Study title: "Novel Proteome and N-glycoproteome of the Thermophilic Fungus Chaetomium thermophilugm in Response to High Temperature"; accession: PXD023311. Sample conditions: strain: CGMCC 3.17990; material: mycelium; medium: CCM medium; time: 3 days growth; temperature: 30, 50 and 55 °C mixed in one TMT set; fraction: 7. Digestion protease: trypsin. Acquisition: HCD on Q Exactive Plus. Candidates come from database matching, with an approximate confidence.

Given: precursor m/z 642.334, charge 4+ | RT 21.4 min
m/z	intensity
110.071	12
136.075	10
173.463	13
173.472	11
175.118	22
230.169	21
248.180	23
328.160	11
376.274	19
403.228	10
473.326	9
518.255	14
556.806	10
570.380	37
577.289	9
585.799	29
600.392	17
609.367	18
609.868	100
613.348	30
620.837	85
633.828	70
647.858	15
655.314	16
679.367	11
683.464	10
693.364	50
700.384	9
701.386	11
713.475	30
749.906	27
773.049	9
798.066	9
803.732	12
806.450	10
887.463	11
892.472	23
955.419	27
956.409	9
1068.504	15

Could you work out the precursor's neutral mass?
By the relation M = (m/z − 1.00728) × 4, M is 2565.307 Da.

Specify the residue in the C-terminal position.
It is arginine (R).

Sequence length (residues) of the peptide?
Residues: 20.

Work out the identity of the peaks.
175.118 y1+ +R | 403.228 y3+ +ID | 518.255 y4+ +D | 655.314 y5+ +H | 328.160 y5++ | 955.419 y8+ +GDQ | 1068.504 y9+ +L | 556.806 b8++ | 613.348 b9++ +I | 693.364 b10++ +C[Carbamidomethyl] | 749.906 b11++ +I | 806.450 b12++ +L | 892.472 b14++ +GD | 798.066 b19+++ | 110.071 imm H | 230.169 intact tag

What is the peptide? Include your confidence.
[TMT6plex]-TVPRPNMSIC[Carbamidomethyl]ILGDQHDIDR - 90%